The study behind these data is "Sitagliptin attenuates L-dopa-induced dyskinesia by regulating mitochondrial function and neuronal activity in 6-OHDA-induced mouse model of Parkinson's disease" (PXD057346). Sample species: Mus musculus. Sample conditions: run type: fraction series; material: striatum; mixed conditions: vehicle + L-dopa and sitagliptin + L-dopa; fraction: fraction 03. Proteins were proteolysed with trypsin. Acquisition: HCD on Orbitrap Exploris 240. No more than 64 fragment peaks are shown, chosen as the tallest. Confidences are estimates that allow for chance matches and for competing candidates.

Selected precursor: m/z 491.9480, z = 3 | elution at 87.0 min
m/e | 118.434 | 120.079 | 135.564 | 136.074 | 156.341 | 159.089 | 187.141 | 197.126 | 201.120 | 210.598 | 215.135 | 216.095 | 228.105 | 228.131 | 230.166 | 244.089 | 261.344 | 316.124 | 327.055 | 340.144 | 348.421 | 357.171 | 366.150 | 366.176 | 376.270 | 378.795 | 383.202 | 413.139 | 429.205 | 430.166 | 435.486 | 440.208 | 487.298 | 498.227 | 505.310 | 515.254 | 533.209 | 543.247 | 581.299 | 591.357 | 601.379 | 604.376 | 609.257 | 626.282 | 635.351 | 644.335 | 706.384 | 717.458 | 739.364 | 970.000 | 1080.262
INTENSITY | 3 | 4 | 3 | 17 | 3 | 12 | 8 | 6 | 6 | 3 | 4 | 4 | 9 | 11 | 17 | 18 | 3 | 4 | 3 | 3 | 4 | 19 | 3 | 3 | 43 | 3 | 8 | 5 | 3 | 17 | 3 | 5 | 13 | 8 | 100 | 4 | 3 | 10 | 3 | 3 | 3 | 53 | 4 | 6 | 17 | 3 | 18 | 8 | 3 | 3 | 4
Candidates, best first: {"INEWLTLVEK[TMT6plex]": "99%"}
Formula: C66[13C]4H113N14[15N]O19 | Monoisotopic mass: 1472.8442 Da | Bond coverage: 7 of 9
Labelled peaks:
159.09,immonium W
187.14,internal LT-CO
197.13,internal LT-H2O
215.14,internal LT
216.10,internal NE-CO
228.13,b2
230.17,tag ion
244.09,internal NE
316.12,internal EW
340.14,b3-NH3
357.17,b3
376.27,y1
429.21,internal EWL
430.17,internal NEW
487.30,y2-H2O
505.31,y2
515.25,a4
543.25,b4
604.38,y3
717.46,y4
739.36,b6-H2O